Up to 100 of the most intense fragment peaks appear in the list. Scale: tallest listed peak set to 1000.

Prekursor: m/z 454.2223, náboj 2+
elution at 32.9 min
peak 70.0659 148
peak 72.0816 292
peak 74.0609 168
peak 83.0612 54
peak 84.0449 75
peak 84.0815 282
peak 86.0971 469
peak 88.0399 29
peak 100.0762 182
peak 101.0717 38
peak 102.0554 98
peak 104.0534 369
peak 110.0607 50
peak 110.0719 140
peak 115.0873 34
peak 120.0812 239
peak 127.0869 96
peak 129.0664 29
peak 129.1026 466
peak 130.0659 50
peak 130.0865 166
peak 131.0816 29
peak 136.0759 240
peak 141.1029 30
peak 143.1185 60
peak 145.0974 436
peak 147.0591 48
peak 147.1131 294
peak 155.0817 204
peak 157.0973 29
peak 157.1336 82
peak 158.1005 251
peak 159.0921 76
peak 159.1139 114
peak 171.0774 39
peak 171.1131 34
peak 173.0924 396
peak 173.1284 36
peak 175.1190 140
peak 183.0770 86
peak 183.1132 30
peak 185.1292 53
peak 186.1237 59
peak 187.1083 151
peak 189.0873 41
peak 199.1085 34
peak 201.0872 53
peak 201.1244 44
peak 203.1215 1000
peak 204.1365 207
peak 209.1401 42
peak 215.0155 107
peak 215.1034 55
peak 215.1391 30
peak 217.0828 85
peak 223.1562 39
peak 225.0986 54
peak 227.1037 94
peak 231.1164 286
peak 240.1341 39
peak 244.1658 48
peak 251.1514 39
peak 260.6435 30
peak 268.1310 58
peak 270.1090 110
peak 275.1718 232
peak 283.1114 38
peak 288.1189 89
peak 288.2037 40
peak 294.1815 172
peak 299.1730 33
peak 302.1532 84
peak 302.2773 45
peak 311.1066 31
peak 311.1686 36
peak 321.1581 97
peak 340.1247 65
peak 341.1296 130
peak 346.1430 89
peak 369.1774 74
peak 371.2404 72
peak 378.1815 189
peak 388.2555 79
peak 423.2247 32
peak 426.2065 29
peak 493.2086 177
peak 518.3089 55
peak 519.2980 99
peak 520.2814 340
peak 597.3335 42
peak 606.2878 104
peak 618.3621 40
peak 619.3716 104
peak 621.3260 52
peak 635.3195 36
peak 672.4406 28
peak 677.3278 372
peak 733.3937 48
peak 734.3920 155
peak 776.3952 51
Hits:
1. MVAIDGC[+71.0371]K | strong, 90%
PTMs: propionamide on C7; Molecular formula: C37H66N10O12S2; Calculated monoisotopic mass: 906.4303 Da; Mass error: -0.3 ppm; Explained intensity: 39%; Bond coverage: 7 of 7; Precursor neutral mass: 906.430 Da; Residues whose order the peaks leave open: none
Peak labels:
y1	147.1131
y2	321.1581
y3	378.1815
y4	493.2086
y5	606.2878
y6	677.3278
y7	776.3952
b2	231.1164
b3	302.1532
y1-H2O	129.1026
y1-NH3	130.0865
a2	203.1215
imm. V	72.0816
imm. K-NH3	84.0815
imm. L/I	86.0971
imm. D	88.0399
imm. M	104.0534

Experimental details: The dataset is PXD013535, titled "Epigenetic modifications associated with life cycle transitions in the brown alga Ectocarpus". Sample origin: Ectocarpus siliculosus. The study surveys histone post-translational modifications in the brown alga Ectocarpus by mass spectrometry of gel-purified histones. It combines this census with ChIP-seq and RNA-seq of sporophyte and gametophyte generations to relate histone marks to generation-biased gene expression. The deposited runs are identification runs. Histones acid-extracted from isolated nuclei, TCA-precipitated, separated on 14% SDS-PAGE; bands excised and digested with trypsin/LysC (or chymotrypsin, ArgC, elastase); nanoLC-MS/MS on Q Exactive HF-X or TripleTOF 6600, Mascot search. Sample details: strain: Ec32; material: histones from isolated nuclei; extract: acid-extracted histones, SDS-PAGE gel band, protease digest. The digest was prepared with trypsin. Note that the data were acquired on Q Exactive HF-X with HCD fragmentation.